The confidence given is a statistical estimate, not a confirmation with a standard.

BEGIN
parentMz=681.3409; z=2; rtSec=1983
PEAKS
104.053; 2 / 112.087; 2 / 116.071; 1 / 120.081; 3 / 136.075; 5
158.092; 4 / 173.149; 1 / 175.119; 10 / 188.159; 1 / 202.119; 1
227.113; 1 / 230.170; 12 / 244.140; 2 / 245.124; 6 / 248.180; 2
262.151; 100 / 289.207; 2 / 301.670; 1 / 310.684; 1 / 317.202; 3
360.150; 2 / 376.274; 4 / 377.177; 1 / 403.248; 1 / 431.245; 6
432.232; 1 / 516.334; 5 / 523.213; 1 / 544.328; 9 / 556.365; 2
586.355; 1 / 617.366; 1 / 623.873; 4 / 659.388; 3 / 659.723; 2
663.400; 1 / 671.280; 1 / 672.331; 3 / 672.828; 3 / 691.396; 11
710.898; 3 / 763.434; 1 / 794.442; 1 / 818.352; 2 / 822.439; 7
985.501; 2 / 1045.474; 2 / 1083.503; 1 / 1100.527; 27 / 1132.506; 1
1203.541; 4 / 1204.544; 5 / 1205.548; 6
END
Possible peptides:
- [TMT6plex]-SNIFMYDSR (0.99)
PTMs: a TMT 6/10/11-plex tag on the N-terminus
Precursor error: +1.8 ppm
Share of listed intensity explained: 83%
Bond coverage: 8 of 8
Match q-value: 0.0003
Ions assigned: 262.15 (y_2); 1100.53 (b_7); 230.17 (intact tag); 691.40 (b_4); 175.12 (y_1); 544.33 (b_3); 822.44 (b_5); 245.12 (y_2-NH3); 431.25 (b_2); 136.08 (Imm-Y); 516.33 (a_3); 158.09 (y_1-NH3); 672.83 (precursor-NH3(2+)); 317.20 (b_1); 120.08 (Imm-F); 672.33 (precursor-H2O(2+)); 985.50 (b_6); 112.09 (Imm-R-NH3); 244.14 (y_2-H2O); 818.35 (y_6); 360.15 (y_3-NH3); 289.21 (a_1); 1045.47 (y_8); 104.05 (Imm-M); 663.40 (a_4); 671.28 (y_5); 403.25 (a_2); 377.18 (y_3); 523.21 (y_4-NH3); 794.44 (a_5); 1083.50 (b_7-NH3)

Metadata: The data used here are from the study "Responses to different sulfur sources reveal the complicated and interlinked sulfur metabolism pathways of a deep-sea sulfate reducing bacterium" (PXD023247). Source organism: Oceanidesulfovibrio marinus. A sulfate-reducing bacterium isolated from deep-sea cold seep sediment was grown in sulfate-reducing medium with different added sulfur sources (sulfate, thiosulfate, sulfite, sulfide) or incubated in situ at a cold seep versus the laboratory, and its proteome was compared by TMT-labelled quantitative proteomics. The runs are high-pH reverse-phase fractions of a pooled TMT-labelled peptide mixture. The sample: run type: fraction series; strain: CS1; material: cells. The peptides result from digestion with trypsin. The instrument was Q Exactive Plus, and the fragmentation method was HCD.